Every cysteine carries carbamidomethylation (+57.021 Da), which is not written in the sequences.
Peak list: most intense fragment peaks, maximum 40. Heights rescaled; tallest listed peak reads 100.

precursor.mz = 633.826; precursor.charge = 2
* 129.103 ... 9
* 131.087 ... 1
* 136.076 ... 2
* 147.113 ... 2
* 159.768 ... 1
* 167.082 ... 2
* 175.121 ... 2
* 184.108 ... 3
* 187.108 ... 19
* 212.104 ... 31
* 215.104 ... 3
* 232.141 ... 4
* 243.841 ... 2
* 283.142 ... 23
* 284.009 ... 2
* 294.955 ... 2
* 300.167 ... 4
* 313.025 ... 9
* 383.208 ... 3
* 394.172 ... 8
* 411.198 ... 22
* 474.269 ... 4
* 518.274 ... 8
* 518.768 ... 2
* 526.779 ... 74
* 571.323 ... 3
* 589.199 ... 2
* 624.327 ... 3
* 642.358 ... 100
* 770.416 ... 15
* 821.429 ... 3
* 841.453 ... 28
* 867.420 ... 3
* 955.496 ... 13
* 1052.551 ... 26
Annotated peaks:
175.121 y1
184.108 internal-PN-CO
187.108 a2
212.104 internal-PN
215.104 b2
232.141 y2
283.142 internal-PNA
411.198 internal-PNAQ
474.269 y4
526.779 y10 2+
642.358 y6
770.416 y7
841.453 y8
955.496 y9
1052.551 y10
Plausible peptides:
* DVPNAQPALEGR	firm, 99%
PTMs: none
Calculated monoisotopic mass: 1265.6364 Da
Bond coverage: 8 of 11
Precursor neutral mass: 1265.637 Da
Order not shown by the fragments: D1-V2, P7-A8, L9-E10

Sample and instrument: Species of origin: Homo sapiens. How were the ions fragmented? By HCD.